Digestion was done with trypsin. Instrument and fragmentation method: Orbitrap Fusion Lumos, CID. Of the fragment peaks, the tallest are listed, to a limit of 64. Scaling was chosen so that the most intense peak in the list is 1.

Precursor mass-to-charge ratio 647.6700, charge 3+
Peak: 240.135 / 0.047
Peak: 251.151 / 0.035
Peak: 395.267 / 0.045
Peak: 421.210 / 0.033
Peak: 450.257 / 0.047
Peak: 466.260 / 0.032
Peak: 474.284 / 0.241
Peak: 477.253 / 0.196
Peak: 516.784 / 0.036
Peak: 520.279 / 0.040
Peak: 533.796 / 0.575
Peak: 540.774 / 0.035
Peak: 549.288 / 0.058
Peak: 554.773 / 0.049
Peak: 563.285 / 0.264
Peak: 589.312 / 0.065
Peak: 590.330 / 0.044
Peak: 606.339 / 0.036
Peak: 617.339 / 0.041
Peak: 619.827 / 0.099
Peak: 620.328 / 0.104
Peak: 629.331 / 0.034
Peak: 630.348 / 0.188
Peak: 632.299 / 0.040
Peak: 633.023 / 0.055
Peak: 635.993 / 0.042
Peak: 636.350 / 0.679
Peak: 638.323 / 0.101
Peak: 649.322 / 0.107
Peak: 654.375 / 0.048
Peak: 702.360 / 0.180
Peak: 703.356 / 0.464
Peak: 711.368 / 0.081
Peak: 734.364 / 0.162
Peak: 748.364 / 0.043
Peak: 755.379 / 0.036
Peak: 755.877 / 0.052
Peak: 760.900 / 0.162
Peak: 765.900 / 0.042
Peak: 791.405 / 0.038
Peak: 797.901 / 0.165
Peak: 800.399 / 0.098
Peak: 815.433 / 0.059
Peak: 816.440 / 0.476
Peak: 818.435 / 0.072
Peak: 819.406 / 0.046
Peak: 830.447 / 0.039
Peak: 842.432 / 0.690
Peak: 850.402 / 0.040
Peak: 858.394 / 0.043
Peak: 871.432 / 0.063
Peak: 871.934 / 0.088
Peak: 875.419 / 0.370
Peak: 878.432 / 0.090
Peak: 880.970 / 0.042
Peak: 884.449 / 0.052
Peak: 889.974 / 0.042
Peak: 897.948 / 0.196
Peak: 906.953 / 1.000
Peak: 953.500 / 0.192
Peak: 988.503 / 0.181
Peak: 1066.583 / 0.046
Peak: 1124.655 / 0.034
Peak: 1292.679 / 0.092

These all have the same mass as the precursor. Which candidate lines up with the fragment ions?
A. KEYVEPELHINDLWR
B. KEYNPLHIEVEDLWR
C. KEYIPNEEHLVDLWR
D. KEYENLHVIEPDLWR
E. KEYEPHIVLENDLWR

A
Series b and y, matched ions: 21 for A, 8 for B, 7 for C, 7 for D and 9 for E.

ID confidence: secure
Ions assigned:
240.135	b2-H2O
251.151	int(LH)
421.210	b3
474.284	y3
477.253	y7++
520.279	b4
533.796	y8++
554.773	b9-NH3++
563.285	b9++
589.312	y4
590.330	int(PELHI)
619.827	b10++
620.328	b10++ isotope
632.299	b5-NH3
649.322	b5
702.360	y11-H2O++
703.356	y5
711.368	y11++
734.364	b12++
760.900	y12++
816.440	y6
842.432	y13++
858.394	b7-NH3
875.419	b7
897.948	y14-H2O++
906.953	y14++
953.500	y7
988.503	b8
1066.583	y8
1292.679	y10